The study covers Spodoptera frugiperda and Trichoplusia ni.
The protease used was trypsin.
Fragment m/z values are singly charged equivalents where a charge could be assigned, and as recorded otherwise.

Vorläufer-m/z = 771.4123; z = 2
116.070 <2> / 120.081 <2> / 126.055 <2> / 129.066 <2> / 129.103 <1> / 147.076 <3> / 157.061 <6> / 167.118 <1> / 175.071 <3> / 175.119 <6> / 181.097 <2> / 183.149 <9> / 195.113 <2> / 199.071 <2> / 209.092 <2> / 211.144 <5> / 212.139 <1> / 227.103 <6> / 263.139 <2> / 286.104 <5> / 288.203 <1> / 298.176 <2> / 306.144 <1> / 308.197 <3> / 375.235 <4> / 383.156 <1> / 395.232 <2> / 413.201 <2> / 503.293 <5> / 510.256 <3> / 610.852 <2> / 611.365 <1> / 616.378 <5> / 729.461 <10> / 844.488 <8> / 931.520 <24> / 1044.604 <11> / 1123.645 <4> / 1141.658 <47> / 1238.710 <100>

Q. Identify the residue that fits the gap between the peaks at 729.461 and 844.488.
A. Taking the difference yields 115.027, in agreement with aspartate (D), residue mass 115.027.

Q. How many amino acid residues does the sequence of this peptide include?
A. A total of 14 residues.

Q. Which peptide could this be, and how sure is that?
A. SSEPPLSDLLQSLR
Confidence: high

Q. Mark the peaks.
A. 1238.710 y11, 1141.658 y10, 931.520 y8, 1044.604 y9, 729.461 y6, 183.149 int. PL-CO, 844.488 y7, 227.103 int. EP, 157.061 b2-H2O, 175.119 y1, 286.104 b3-H2O, 616.378 y5, 503.293 y4, 211.144 int. PL, 375.235 y3, 1123.645 y10-H2O, 175.071 b2, 510.256 int. PPLSD, 308.197 int. PPL, 147.076 a2, 209.092 int. EP-H2O, 195.113 int. PP, 413.201 int. PLSD, 298.176 int. PLS, 610.852 y11-H2O++, 395.232 int. PPLS, 383.156 b4-H2O, 167.118 int. PP-CO, 288.203 y2